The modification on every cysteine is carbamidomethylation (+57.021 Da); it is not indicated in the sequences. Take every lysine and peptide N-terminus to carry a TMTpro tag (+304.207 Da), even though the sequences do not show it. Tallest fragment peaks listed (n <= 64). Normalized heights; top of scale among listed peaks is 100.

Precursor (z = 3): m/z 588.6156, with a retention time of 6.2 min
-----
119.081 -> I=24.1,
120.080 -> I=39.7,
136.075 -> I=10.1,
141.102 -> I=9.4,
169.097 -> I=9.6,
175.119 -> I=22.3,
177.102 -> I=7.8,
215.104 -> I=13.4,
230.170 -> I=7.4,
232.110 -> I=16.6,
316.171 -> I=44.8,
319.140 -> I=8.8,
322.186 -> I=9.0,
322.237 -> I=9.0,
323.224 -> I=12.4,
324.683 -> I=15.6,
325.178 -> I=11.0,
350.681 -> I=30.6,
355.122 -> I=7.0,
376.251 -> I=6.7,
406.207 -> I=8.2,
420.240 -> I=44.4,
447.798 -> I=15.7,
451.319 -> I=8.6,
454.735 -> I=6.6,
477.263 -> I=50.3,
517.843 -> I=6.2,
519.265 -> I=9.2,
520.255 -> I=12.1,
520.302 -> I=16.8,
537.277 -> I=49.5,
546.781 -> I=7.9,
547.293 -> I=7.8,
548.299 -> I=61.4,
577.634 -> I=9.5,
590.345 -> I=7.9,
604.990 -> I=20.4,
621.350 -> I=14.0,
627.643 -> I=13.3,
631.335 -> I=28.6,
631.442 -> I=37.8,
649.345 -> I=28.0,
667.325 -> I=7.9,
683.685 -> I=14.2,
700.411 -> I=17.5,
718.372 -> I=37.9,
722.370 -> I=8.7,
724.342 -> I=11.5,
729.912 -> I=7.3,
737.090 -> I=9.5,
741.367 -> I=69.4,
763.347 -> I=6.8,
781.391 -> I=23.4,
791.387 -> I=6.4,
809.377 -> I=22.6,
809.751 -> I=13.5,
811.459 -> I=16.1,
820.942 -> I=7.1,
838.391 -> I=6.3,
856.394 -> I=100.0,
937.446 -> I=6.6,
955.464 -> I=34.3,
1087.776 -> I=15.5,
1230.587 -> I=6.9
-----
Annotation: 175.119 = y1, 322.186 = y2, 537.277 = y4, 741.367 = y6, 856.394 = y7, 955.464 = y8, 420.240 = b1, 477.263 = b2, 548.299 = b3, 649.345 = b4, 809.377 = b5, 406.207 = y3-NH3, 519.265 = y4-H2O, 520.255 = y4-NH3, 667.325 = y5-NH3, 724.342 = y6-NH3, 838.391 = y7-H2O, 937.446 = y8-H2O, 631.335 = b4-H2O, 520.302 = a3, 621.350 = a4, 215.104 = int(VD), 319.140 = int(GFN), 120.080 = imm F
Putative peptide: N[Deamidated]GATCVDGFNTFR
Chance of being right: 99%
Molecular formula: C69[13C]7H115N19[15N]2O25S
Calculated monoisotopic mass: 1762.8269 Da
Matched intensity: 55%
Bonds covered: 10 of 12
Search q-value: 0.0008
Source protein: Versican core protein (VCAN, P13611)
Residues: 3138-3150
Taxon: Homo sapiens
Measured neutral mass: 1762.825 Da

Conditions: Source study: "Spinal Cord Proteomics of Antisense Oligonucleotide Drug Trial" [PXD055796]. The sample is from Homo sapiens. Sample details: run type: fraction series; material: spinal cord tissue; extract: high-pH reversed-phase peptide fraction; fraction: 58. Protease used: trypsin. Recorded with HCD fragmentation (instrument: Orbitrap Astral).